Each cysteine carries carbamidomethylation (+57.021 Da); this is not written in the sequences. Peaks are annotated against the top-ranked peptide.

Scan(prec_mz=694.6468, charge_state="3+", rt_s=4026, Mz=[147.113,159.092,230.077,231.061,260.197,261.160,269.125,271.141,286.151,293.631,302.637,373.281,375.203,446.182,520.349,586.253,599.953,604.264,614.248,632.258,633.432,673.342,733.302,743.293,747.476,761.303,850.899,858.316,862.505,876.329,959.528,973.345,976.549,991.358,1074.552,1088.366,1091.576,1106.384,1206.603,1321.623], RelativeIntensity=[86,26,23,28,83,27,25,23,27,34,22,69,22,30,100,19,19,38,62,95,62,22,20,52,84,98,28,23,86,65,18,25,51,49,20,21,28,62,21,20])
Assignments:
147.11 → y1
260.20 → y2
373.28 → y3
520.35 → y4
633.43 → y5
747.48 → y6
862.51 → y7
976.55 → y8
1091.58 → y9
1206.60 → y10
1321.62 → y11
286.15 → b2
446.18 → b3
632.26 → b4
761.30 → b5
876.33 → b6
991.36 → b7
1106.38 → b8
959.53 → y8-NH3
1074.55 → y9-NH3
269.13 → b2-NH3
614.25 → b4-H2O
743.29 → b5-H2O
858.32 → b6-H2O
973.35 → b7-H2O
1088.37 → b8-H2O
604.26 → a4
230.08 → internal DN
231.06 → internal DD
261.16 → internal LF
375.20 → internal NLF
159.09 → Imm-W
Candidate: ERCWEDDDNDNLFLIK
Confidence: 99%
Modifications: only the fixed ones; Formula: C89H132N24O32S; From protein: Zinc finger CCHC domain-containing protein 7 (ZCCHC7, Q8N3Z6); Protein's organism: Homo sapiens; Measured neutral mass: 2080.919 Da; Order taken from the database: E1-R2

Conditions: The sample was taken from Homo sapiens. The sample: strain: U2OS; treatment: untreated; time: 0 h; extract: His10-SUMO-2 conjugate purification (denaturing). The sample was digested using trypsin. Fragmentation used: HCD.